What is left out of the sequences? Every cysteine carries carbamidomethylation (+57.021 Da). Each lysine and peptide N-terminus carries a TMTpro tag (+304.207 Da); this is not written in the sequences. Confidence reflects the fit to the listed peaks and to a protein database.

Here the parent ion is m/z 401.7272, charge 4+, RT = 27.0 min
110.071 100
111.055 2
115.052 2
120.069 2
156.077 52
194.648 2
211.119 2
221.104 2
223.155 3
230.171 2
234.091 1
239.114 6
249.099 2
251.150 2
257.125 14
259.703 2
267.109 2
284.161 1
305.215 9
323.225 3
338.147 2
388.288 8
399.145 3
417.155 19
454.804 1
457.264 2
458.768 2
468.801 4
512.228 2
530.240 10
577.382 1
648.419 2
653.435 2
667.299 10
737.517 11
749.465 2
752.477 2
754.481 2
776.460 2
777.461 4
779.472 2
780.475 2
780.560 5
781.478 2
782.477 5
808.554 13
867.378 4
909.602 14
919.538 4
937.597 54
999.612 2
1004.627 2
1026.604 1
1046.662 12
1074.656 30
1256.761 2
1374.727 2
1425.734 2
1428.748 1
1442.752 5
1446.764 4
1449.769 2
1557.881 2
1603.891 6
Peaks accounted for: 156.077 -> y1+ +H, 257.125 -> y2+ +T, 417.155 -> y3+ +C, 530.240 -> y4+ +I, 667.299 -> y5+ +H, 867.378 -> y7+ +AE, 737.517 -> b1+ +K, 808.554 -> b2+ +A, 937.597 -> b3+ +E, 1074.656 -> b4+ +H, 239.114 -> y2-H2O+, 399.145 -> y3-H2O+, 512.228 -> y4-H2O+, 780.560 -> a2+, 909.602 -> a3+, 1046.662 -> a4+, 1603.891 -> prec+, 223.155 -> int. HI-CO, 249.099 -> int. EH-H2O, 251.150 -> int. HI, 267.109 -> int. EH, 338.147 -> int. AEH, 110.071 -> imm. H, 305.215 -> cleaved tag
Rank 1: KAEHICTH
Conf.: almost certain
Mods: only the fixed ones
Elemental formula: C57[13C]14H116N16[15N]4O19S
Theoretical neutral mass: 1602.8797 Da
Intensity explained: 80%
Backbone bonds with an ion: 7 of 7
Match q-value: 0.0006
Protein: Reticulon-3 (Rtn3, Q6RJR6)
Protein positions: 186-193
Taxon: Rattus norvegicus
Precursor neutral mass: 1602.880 Da
Specificity: one end was not made by the enzyme

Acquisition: Species: Rattus norvegicus. Conditions of this sample: material: hippocampus; time: young adult (8 weeks old at start); tmt mix: ethanol gavage and water gavage rats; fraction: 4. Enzyme: trypsin. Acquired on Q Exactive HF.